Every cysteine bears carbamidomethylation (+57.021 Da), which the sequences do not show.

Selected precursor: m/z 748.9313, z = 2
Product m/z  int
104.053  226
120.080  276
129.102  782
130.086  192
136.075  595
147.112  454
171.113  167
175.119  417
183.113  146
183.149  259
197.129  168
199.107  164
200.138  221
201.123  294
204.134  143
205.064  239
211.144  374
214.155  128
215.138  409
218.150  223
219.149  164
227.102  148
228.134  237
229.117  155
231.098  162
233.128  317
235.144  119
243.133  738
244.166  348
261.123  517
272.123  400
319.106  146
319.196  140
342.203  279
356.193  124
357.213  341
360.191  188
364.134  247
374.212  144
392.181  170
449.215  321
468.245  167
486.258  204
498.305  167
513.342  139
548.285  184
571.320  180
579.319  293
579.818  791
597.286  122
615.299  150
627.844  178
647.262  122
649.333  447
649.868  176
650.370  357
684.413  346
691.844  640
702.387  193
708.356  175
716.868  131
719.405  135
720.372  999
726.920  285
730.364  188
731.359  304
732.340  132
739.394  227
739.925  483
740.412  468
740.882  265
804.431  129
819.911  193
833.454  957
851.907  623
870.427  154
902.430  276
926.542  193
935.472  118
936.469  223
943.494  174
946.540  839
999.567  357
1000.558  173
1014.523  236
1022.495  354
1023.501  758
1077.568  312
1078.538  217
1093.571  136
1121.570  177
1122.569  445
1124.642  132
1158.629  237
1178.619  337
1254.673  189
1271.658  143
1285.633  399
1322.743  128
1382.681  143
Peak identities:
- 175.12: y1
- 571.32: y5
- 684.41: y6
- 999.57: y9
- 243.13: b2
- 342.20: b3
- 498.31: b4
- 926.54: b8
- 1124.64: b10
- 1322.74: b12
- 356.19: y3-NH3
- 215.14: a2
- 739.93: parent-H2O++
- 740.41: parent-NH3++
- 120.08: immonium F
Top hit: ELVRPFAIPTPTR
Probability correct: 99%
Mods: none
Share of listed intensity explained: 16%
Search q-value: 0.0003
Probably co-isolated: M[Oxidation]GNTMLLATVCAAK/2 at m/z 748.87, with y1 147.11, b2 205.06, y2 218.15, b3 319.11, y4 449.22, y5 548.29, y6 649.33, y7 720.37, y8 833.45, y9 946.54, y11 1178.62

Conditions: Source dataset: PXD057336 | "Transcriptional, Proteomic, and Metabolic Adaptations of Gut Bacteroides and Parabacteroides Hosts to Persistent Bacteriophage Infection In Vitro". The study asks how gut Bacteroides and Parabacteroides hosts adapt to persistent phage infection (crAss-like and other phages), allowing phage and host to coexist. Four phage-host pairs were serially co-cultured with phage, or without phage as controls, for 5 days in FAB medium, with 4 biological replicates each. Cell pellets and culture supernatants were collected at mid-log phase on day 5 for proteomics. Proteolytic enzyme: trypsin. Precursors were fragmented using HCD; instrument: Orbitrap Exploris 480.